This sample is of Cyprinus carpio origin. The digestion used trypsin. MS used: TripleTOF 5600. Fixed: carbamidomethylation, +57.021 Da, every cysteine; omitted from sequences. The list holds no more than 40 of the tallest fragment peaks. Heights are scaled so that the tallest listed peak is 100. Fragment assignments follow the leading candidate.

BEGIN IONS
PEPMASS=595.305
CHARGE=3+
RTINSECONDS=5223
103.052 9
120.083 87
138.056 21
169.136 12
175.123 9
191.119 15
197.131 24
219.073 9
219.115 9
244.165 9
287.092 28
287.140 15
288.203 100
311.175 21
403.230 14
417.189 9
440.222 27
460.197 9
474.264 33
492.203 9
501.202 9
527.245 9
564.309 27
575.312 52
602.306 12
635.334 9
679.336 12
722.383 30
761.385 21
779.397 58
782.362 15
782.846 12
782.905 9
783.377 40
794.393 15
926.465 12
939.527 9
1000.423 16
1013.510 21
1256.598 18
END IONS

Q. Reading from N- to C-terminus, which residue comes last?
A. Arginine, i.e. R.

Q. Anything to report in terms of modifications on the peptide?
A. No modification to report.

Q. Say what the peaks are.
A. y2 288.203, y3 403.230, y4 474.264, y5 575.312, y6 722.383, y7 779.397, y8 926.465, y9 1013.510, y11 1256.598, b2 219.115, y7-H2O 761.385, a2 191.119, int. PVNES 527.245, imm(F) 120.083

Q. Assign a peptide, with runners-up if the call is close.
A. AFLPVNESFGFTADLR (near certain, 99%)

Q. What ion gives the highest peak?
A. The ion at m/z 288.203 is y2, corresponding to the last 2 residues (LR), charge 1+.

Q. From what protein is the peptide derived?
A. Eukaryotic translation elongation factor 2b (A0A8C1YI96), residues 789 to 804 (shared; other genes: 5).

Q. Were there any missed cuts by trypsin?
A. No site was missed.

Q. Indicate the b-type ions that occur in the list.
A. b2.